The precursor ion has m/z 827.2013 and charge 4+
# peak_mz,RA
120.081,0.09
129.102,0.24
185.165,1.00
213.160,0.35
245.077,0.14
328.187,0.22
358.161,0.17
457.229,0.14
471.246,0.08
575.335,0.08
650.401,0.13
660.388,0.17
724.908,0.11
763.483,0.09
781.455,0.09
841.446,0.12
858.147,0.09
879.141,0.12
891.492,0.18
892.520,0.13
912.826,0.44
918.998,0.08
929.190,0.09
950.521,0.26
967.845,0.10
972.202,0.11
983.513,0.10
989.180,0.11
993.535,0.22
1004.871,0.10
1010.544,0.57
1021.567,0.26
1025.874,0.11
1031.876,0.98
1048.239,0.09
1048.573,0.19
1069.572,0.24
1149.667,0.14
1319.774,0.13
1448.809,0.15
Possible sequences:
  VLDELTLARTDLEM(ox)QIEGLKEELAYLRK | 0.99
Theoretical neutral mass: 3304.7588 Da | Intensity explained: 78% | Precursor neutral mass: 3304.776 Da
Identified fragments: 185.165 -> a2; 1031.876 -> y26(3+); 912.826 -> y23(3+); 213.160 -> b2; 1021.567 -> y8; 950.521 -> y24(3+); 1069.572 -> y27(3+); 129.102 -> y1-H2O; 328.187 -> b3; 993.535 -> y25(3+); 358.161 -> internal-LDE; 660.388 -> y11(2+); 1448.809 -> y12; 1149.667 -> y9; 245.077 -> internal-DE; 457.229 -> b4; 650.401 -> y5; 892.520 -> y7; 1319.774 -> y11; 879.141 -> y22(3+); 841.446 -> y21(3+); 724.908 -> y12(2+); 983.513 -> y16(2+); 763.483 -> y6; 781.455 -> y13(2+); 918.998 -> y15(2+); 471.246 -> internal-LDEL; 575.335 -> y9(2+)

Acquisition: In terms of species, the sample is from Homo sapiens. Conditions of this sample: material: stimulated saliva; extract: LysC and trypsin digest; method: nano-LC C18 reversed phase, Q Exactive HF, top12 DDA HCD. The protease used was trypsin. Peptides were fragmented with HCD.